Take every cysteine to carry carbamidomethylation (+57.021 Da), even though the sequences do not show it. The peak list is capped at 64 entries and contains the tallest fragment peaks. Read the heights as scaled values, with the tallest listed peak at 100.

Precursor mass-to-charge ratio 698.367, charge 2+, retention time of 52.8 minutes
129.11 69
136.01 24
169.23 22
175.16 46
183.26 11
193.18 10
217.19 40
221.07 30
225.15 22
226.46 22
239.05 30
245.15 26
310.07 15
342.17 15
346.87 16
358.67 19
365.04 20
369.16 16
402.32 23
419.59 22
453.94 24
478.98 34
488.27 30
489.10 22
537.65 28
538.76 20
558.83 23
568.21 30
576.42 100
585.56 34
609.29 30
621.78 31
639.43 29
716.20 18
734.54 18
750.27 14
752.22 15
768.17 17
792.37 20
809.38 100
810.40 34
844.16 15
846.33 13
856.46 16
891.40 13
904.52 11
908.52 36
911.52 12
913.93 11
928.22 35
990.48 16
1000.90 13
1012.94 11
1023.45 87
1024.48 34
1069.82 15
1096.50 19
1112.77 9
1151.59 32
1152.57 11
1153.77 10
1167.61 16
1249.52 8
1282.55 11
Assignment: IMKDVGLAYTER
Estimated confidence: secure
Mods: none; Molecular formula: C61H102N16O19S; Bonds covered: 8 of 11; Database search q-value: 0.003; Order taken from the database: G6-L7, Y9-E11
Labelled peaks: 136.01 is imm Y; 175.16 is y1; 217.19 is a2; 245.15 is b2; 488.27 is b4; 568.21 is y4; 576.42 is y10^2; 639.43 is y5; 792.37 is y7-NH3; 809.38 is y7; 810.40 is y7+i; 908.52 is y8; 1023.45 is y9; 1024.48 is y9+i; 1151.59 is y10; 1152.57 is y10+i; 1282.55 is y11

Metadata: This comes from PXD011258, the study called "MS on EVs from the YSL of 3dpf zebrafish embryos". The sample was prepared from Danio rerio. The sample: material: extracellular vesicles. Digestion was done with trypsin. The measurements used LTQ Orbitrap as the mass spectrometer and HCD for fragmentation. Fragment masses are of low resolution, good to about 0.5 m/z.